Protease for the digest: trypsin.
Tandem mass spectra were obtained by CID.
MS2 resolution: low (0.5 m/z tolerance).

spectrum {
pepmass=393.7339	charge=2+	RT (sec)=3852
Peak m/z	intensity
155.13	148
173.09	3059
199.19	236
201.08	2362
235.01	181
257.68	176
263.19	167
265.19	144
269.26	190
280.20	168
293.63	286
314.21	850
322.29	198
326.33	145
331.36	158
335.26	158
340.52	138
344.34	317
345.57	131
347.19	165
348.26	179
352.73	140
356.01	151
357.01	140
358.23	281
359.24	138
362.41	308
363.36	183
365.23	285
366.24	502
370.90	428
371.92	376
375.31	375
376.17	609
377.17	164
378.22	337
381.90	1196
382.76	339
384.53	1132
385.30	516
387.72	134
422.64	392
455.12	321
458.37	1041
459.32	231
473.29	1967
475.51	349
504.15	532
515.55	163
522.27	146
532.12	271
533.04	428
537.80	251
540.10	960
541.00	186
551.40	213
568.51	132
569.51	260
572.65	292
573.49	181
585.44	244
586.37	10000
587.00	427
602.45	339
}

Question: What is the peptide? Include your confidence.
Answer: SLLGNFK[+8.0142], 90%

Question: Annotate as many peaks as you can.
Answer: 173.09 -> a2, 201.08 -> b2, 314.21 -> b3, 384.53 -> prec-18^2, 473.29 -> y4, 586.37 -> y5

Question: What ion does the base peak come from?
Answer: Assignment for m/z 586.37: y5, i.e. the last 5 residues (LGNFK), charge 1+.

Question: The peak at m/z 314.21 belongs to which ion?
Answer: The peak at m/z 314.21 belongs to b3, i.e. the first 3 residues (SLL), charge 1+.